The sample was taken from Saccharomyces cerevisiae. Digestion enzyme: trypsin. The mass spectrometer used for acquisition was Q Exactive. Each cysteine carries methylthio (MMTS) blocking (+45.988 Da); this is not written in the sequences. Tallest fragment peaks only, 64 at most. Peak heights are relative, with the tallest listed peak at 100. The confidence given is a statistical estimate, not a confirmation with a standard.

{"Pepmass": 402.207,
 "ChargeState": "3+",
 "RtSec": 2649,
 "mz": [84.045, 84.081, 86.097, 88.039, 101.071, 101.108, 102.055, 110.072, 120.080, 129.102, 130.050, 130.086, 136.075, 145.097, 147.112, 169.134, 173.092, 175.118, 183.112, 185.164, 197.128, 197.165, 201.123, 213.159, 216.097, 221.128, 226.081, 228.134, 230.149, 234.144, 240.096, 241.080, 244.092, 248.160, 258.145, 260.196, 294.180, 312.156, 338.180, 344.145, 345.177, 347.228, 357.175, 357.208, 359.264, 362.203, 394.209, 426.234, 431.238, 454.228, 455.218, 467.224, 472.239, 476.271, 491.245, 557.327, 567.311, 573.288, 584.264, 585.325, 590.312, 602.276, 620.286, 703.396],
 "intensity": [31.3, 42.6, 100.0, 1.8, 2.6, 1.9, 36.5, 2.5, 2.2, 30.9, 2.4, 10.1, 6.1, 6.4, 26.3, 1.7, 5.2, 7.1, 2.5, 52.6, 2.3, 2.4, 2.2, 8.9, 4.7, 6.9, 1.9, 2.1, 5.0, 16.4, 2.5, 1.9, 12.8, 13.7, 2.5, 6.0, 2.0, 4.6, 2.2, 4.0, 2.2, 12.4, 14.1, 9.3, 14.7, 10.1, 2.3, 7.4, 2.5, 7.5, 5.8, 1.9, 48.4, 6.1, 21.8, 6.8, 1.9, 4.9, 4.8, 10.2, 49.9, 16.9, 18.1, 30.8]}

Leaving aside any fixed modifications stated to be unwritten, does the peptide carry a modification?
Modifications to report: none.

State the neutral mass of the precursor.
1203.599 Da = 3 × (m/z − 1.00728).

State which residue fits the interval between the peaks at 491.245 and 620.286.
With a residue mass of 129.043, glutamate (E) matches the gap of 129.041.

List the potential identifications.
#1 KLDDLEENTK - very high

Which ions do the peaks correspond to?
| m/z | ion |
|---|---|
| 84.045 | imm E-H2O |
| 84.081 | imm K-NH3 |
| 86.097 | imm L/I |
| 88.039 | imm D |
| 101.108 | a1 |
| 102.055 | imm E |
| 129.102 | y1-H2O |
| 130.086 | y1-NH3 |
| 147.112 | y1 |
| 173.092 | y3-NH3++ |
| 230.149 | y2-H2O |
| 248.160 | y2 |
| 344.145 | LDD internal |
| 345.177 | y3-NH3 |
| 362.203 | y3 |
| 454.228 | b4-H2O |
| 472.239 | b4 |
| 491.245 | y4 |
| 557.327 | a5 |
| 567.311 | b5-H2O |
| 585.325 | b5 |
| 602.276 | y5-H2O |
| 620.286 | y5 |